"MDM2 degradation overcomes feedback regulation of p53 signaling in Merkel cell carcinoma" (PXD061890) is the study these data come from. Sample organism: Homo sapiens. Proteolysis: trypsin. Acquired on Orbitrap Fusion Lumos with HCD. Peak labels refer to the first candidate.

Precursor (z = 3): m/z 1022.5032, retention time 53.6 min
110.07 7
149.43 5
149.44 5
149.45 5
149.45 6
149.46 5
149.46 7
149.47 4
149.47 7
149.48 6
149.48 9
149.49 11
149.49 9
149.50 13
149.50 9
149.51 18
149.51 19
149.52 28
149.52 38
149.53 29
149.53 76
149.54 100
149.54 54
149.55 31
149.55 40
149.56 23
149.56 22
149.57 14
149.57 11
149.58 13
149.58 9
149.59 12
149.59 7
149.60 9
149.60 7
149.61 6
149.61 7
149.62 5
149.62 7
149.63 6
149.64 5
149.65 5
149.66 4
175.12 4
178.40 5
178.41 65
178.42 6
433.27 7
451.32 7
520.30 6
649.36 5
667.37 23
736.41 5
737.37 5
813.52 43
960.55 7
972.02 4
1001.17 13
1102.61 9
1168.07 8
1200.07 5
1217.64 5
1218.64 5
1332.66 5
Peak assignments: y7 = 813.52, b3 = 667.37, precursor-CH4SO(3+) = 1001.17, y10 = 1102.61, b6 = 960.55, imm. H = 110.07, b1 = 433.27, b2 = 520.30, y11 iso1 = 1218.64, b3-H2O = 649.36, y21(2+) = 1200.07, y12 = 1332.66, y11 = 1217.64, y1 = 175.12
What it could be:
1) (tmtpro)-QSFPPVC(cam)THN(deam)M(ox)LDDSSDPILTTIR 85%
PTMs: a TMTpro tag on the N-terminus, carbamidomethylation on C7, deamidation on N10 and oxidation on M11
Calculated monoisotopic mass: 3064.4806 Da
Explained intensity: 15%
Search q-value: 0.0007
Taxon: Homo sapiens
Order not fixed by the main ion series: P4-V6, C7-L12, S15-D17, P18-I23